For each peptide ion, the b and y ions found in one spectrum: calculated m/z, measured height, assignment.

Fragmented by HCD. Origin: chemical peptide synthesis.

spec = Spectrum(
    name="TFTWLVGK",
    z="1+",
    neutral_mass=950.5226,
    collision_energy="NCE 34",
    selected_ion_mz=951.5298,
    m_z=[147.1128,204.1343,249.1234,303.2027,350.1711,416.2867,536.2504,602.3661,649.3344,703.4138,748.4028],
    int=[0.12,0.47,0.55,0.82,1.00,0.80,0.49,0.35,0.51,0.32,0.12],
    assignment=["y1","y2","b2","y3","b3","y4","b4","y5","b5","y6","b6"]
)

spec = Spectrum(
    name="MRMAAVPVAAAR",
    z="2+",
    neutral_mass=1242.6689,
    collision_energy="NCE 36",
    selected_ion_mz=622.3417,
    m_z=[175.1190,288.1489,379.1960,428.7302,464.2488,561.2636,584.3515,660.3320,683.4199,754.4570,825.4941,856.4532,927.4903,956.5346,998.5274,1069.5646],
    int=[0.80,0.36,0.34,0.11,0.11,0.12,1.00,0.76,0.11,0.35,0.56,0.31,0.25,0.93,0.25,0.12],
    assignment=["y1","b2","b7²⁺","b8²⁺","b9²⁺","b5","y6","b6","y7","y8","y9","b8","b9","y10","b10","b11"]
)

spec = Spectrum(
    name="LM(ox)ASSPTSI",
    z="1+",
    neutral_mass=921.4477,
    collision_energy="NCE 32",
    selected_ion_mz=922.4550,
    m_z=[219.1339,261.1267,320.1816,332.1638,417.2344,419.1959,504.2664,506.2279,662.3356,704.3284,791.3604,809.3710],
    int=[0.09,0.46,0.09,0.36,1.00,0.08,0.23,0.11,0.04,0.03,0.03,0.03],
    assignment=["y2","b2","y3","b3","y4","b4","y5","b5","y7","b7","b8","y8"]
)

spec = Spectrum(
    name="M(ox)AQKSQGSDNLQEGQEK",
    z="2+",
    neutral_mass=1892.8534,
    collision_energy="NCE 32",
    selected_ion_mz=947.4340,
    m_z=[147.1128,219.0798,276.1554,347.1384,404.2140,461.2354,475.2333,562.2654,590.2780,690.3239,718.3366,774.3685,831.4207,838.3977,873.9163,945.4636,949.4044,1060.4906,1063.4473,1147.5226,1204.5441,1332.6027,1419.6346,1433.6326,1547.7296],
    int=[0.15,0.30,0.27,0.80,0.13,0.90,0.12,0.14,0.50,0.18,0.47,0.30,0.13,0.11,0.13,0.48,0.14,0.12,0.09,0.16,0.56,0.14,1.00,0.10,0.23],
    assignment=["y1","b2","y2","b3","y3","y4","b4","b5","y5","b6","y6","y14²⁺","y7","y15²⁺","y16²⁺","y8","b9","y9","b10","y10","y11","y12","y13","b13","y14"]
)

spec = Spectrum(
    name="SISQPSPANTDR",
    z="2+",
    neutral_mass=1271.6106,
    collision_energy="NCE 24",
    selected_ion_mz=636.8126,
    m_z=[175.1190,201.1234,288.1554,337.1668,416.2140,429.2092,493.2385,505.2365,513.2667,536.7545,600.2988,673.3264,760.3584,857.4112,985.4697,1072.5018],
    int=[0.01,0.24,0.03,0.01,0.09,0.19,0.03,0.02,0.01,0.09,0.02,0.11,0.04,1.00,0.02,0.14],
    assignment=["y1","b2","b3","y6²⁺","b4","y8²⁺","y9²⁺","y4","b5","y10²⁺","b6","y6","y7","y8","y9","y10"]
)

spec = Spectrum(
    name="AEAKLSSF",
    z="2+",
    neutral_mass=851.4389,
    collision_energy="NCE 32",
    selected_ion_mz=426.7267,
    m_z=[166.0863,201.0870,253.1183,272.1241,340.1503,453.2344,513.3031,581.3293,600.3351,652.3665,687.3672,781.4091],
    int=[1.00,0.85,0.45,0.08,0.07,0.11,0.09,0.26,0.10,0.96,0.09,0.15],
    assignment=["y1","b2","y2","b3","y3","y4","b5","y5","b6","y6","b7","y7"]
)

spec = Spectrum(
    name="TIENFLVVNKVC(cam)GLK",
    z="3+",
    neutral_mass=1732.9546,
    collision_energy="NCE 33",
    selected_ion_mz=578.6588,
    m_z=[147.1128,215.1390,260.1969,317.2183,344.1816,352.7098,409.7313,477.2490,508.7997,565.3417,576.3174,605.2930,638.8759,695.8974,704.4124,718.3770,760.4187,794.4318,816.9608,818.4553,917.5237,1016.5921,1129.6761,1276.7446],
    int=[0.25,0.61,0.06,0.12,0.04,0.02,0.05,0.35,0.20,0.23,0.28,0.04,0.31,0.28,0.16,0.02,0.98,0.01,0.06,0.56,1.00,0.72,0.29,0.08],
    assignment=["y1","b2","y2","y3","b3","y6²⁺","y7²⁺","y4","y9²⁺","y10²⁺","y5","b5","y11²⁺","y12²⁺","y6","b6","y13²⁺","b14²⁺","y14²⁺","y7","y8","y9","y10","y11"]
)

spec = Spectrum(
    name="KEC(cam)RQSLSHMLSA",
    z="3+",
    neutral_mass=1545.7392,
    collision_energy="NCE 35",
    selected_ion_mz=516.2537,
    m_z=[177.0870,258.1448,290.1711,421.2115,451.7293,487.2422,495.2453,563.7747,574.2766,629.2950,645.3025,685.8370,709.8294,902.4512,989.4833],
    int=[0.35,0.01,0.03,0.02,0.02,0.04,0.09,1.00,0.01,0.32,0.02,0.05,0.02,0.01,0.03],
    assignment=["y2","b2","y3","y4","b7²⁺","y9²⁺","b8²⁺","b9²⁺","b4","b10²⁺","y6","b11²⁺","y12²⁺","b7","b8"]
)

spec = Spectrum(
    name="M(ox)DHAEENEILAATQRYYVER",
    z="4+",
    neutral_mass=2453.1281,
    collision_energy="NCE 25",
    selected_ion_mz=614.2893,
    m_z=[175.1190,422.1505,457.2456,486.6718,507.2618,543.2139,557.7856,593.3042,599.7559,600.2083,628.8228,685.3647,729.2509,741.9068,806.4281,843.2938,863.4496,972.3364,1085.4204],
    int=[0.02,0.04,0.03,0.14,0.01,0.05,0.07,0.21,0.02,0.02,0.58,1.00,0.04,0.21,0.03,0.08,0.01,0.33,0.08],
    assignment=["y1","b7²⁺","y11³⁺","b8²⁺","y7²⁺","b9²⁺","y8²⁺","y9²⁺","b10²⁺","b5","y10²⁺","y11²⁺","b6","y12²⁺","y13²⁺","b7","y14²⁺","b8","b9"]
)

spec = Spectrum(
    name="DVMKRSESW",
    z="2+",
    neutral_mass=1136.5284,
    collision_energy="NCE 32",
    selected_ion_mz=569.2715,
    m_z=[205.0972,215.1026,292.1292,346.1431,359.1892,396.7036,423.7105,462.2238,467.2266,511.7580,630.3392,664.3049,717.3712,792.3999,846.4138,923.4404,933.4459],
    int=[0.26,0.33,0.24,0.02,0.01,0.07,0.06,0.52,0.10,0.31,0.06,0.27,0.03,0.59,0.22,1.00,0.16],
    assignment=["y1","b2","y2","b3","b6²⁺","y6²⁺","b7²⁺","y7²⁺","b8²⁺","y8²⁺","b5","y5","b6","y6","b7","y7","b8"]
)